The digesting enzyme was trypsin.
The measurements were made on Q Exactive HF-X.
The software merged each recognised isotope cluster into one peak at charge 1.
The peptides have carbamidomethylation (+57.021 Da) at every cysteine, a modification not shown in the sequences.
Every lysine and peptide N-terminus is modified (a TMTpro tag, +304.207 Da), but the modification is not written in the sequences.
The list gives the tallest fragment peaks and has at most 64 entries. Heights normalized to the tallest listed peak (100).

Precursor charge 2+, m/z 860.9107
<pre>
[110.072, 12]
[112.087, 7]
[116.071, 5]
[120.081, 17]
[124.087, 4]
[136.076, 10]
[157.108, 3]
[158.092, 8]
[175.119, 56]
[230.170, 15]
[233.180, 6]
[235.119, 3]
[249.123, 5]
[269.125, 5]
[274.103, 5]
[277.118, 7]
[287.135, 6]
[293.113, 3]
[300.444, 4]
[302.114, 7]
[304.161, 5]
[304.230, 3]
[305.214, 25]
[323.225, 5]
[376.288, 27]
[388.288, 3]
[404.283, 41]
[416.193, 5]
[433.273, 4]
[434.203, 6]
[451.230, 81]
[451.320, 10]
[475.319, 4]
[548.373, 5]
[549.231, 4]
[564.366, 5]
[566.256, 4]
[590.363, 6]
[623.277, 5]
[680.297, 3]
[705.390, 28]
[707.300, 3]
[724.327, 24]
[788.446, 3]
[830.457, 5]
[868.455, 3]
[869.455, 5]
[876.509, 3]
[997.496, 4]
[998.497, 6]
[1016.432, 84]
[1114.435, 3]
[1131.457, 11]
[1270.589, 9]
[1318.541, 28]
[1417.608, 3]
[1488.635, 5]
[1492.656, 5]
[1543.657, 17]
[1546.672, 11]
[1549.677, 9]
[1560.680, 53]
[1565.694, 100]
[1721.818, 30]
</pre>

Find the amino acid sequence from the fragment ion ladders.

For the precursor at m/z 860.9107 in charge state 2+, the neutral mass is 1719.807 Da.

y ladder as read from the C-terminus, with water plus a proton (19.018) as the base:
y1 175.119: +156.101 = R
y2 304.161: +129.042 = E
y3 451.230: +147.069 = F
y4 566.256: +115.026 = D
y5 623.277: +57.021 = G
y6 724.327: +101.050 = T
y8 1016.432: +292.105 = a gap that fits E + Y (order open)
y9 1131.457: +115.025 = D
Final y -> MH+: 589.36 = a gap that fits E + R, or V + W, after taking off the terminal +304.21 (order open)

Stepping through the b ions from the N-terminus, beginning from a proton (1.007):
b1 404.283: +403.276 = V with the terminal +304.21
b2 590.363: +186.080 = W
b3 705.390: +115.027 = D
b4 868.455: +163.065 = Y
b5 997.496: +129.041 = E
b(n) 1270.589: +273.093 = a gap that fits S + W (order open)
Final b -> MH+ less water: 432.21 = a stretch that the mass alone does not identify

The peptide assignment is VWDYETGDFER, for which the calculated mass is 1719.807 Da.

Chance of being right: 99%
Assignments:
1016.432 y8
451.230 y3
175.119 y1
404.283 b1
705.390 b3
376.288 a1
305.214 intact tag
724.327 y6
120.081 Imm-F
1131.457 y9
136.076 Imm-Y
1270.589 b8
158.092 y1-NH3
277.118 internal-FE
112.087 Imm-R-NH3
302.114 internal-WD
434.203 y3-NH3
287.135 y2-NH3
590.363 b2
623.277 y5
304.161 y2
274.103 internal-TGD
249.123 internal-FE-CO
566.256 y4
549.231 y4-NH3
997.496 b5
707.300 y6-NH3
868.455 b4
293.113 internal-YE
1114.435 y9-NH3
157.108 y1-H2O